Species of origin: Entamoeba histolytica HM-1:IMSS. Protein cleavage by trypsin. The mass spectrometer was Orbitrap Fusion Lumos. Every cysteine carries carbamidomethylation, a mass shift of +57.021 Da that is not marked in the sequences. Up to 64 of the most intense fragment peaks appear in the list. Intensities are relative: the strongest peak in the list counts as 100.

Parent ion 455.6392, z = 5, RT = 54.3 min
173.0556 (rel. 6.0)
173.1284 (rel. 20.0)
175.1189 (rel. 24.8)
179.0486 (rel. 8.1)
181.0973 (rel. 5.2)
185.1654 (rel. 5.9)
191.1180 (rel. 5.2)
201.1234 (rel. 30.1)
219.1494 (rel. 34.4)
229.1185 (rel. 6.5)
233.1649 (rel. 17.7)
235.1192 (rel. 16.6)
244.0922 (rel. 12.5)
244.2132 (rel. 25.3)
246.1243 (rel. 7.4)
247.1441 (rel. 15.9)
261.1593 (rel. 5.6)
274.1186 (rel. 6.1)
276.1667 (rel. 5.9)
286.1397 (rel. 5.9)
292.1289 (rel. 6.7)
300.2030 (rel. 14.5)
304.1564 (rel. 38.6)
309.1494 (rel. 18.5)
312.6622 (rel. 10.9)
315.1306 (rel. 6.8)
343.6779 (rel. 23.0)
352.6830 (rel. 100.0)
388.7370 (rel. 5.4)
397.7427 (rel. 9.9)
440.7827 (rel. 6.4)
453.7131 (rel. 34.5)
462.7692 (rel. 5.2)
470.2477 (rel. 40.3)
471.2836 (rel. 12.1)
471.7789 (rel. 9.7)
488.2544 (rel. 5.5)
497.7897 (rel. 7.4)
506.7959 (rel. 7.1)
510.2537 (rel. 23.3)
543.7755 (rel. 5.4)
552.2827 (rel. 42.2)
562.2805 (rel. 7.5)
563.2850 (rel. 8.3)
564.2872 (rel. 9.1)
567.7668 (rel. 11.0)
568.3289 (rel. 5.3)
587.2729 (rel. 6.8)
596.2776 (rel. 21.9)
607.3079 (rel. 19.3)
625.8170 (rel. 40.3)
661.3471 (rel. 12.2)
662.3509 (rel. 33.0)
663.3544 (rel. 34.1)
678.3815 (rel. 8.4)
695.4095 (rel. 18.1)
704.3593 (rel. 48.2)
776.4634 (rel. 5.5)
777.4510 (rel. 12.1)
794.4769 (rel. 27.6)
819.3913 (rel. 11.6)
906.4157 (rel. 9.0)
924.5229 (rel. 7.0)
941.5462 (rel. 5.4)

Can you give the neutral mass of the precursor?
Using (m/z − 1.00728) × 5, the mass is 2273.160 Da.

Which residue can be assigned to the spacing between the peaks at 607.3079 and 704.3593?
Spacing 97.0514 -> proline (P), residue mass 97.0528.

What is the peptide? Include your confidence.
QVKPEIVFAAGDLSDPHGTHR
Estimated probability: 0.99
Competing matches: none close

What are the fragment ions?
175.12 [y1 +R] | 470.25 [y4 +GTH] | 607.31 [y5 +H] | 304.16 [y5^2] | 704.36 [y6 +P] | 352.68 [y6^2] | 819.39 [y7 +D] | 906.42 [y8 +S] | 453.71 [y8^2] | 510.25 [y9^2 +L] | 567.77 [y10^2 +D] | 596.28 [y11^2 +G] | 695.41 [b6] | 794.48 [b7 +V] | 397.74 [b7^2] | 941.55 [b8 +F] | 506.80 [b9^2 +A] | 343.68 [y6-18^2] | 587.27 [y11-18^2] | 678.38 [b6-17] | 776.46 [b7-18] | 777.45 [b7-17] | 388.74 [b7-18^2] | 924.52 [b8-17] | 497.79 [b9-18^2] | 173.06 [internal GD] | 173.13 [internal LS-28] | 201.12 [internal LS] | 219.15 [internal VF-28] | 229.12 [internal DL] | 235.12 [internal PH] | 244.09 [internal AGD] | 247.14 [internal VF] | 286.14 [internal GDL] | 315.13 [internal AAGD]

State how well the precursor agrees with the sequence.
The calculated value is m/z 455.6383, and the resulting error is +1.9 ppm.

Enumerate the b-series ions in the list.
b6, b7, b8 and b9.

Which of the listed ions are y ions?
y1, y4, y5, y6, y7, y8, y9, y10 and y11.

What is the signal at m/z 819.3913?
m/z 819.3913 represents y7, namely the last 7 residues (DPHGTHR), charge 1+.